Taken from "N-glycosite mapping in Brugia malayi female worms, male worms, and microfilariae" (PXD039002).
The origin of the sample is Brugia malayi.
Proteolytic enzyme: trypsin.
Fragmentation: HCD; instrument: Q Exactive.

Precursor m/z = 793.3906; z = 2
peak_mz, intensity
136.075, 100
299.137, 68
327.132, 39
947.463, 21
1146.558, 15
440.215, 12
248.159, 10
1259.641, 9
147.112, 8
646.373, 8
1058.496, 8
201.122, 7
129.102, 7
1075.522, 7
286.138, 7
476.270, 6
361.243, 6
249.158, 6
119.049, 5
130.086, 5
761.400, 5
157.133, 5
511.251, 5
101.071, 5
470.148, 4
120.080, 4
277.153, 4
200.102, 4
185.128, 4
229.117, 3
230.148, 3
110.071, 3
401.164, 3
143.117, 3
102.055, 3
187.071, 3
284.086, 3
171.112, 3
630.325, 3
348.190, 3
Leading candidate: YYLAQGEDGLDLTK, 0.99
Theoretical neutral mass: 1584.7672 Da; Source protein: BMA-LGC-27 (bma-lgc-27, A0A0H5S2Y4); Neutral mass: 1584.767 Da; Order taken from the database: G6-E7, G9-L10
Annotation: 101.071 -> imm Q, 102.055 -> imm E, 129.102 -> y1-H2O, 130.086 -> y1-NH3, 136.075 -> imm Y, 143.117 -> int. GL-CO, 147.112 -> y1, 157.133 -> int. LA-CO, 171.112 -> int. GL, 185.128 -> int. LA, 187.071 -> int. GE, 200.102 -> int. AQ, 201.122 -> int. LD-CO, 229.117 -> int. LD, 230.148 -> y2-H2O, 248.159 -> y2, 249.158 -> int. YL-CO, 277.153 -> int. YL, 286.138 -> int. DGL, 299.137 -> a2, 327.132 -> b2, 348.190 -> int. YLA, 361.243 -> y3, 401.164 -> int. DGLD, 440.215 -> b3, 476.270 -> y4, 511.251 -> b4, 630.325 -> y12²⁺, 646.373 -> y6, 761.400 -> y7, 947.463 -> y9, 1058.496 -> y10-NH3, 1075.522 -> y10, 1146.558 -> y11, 1259.641 -> y12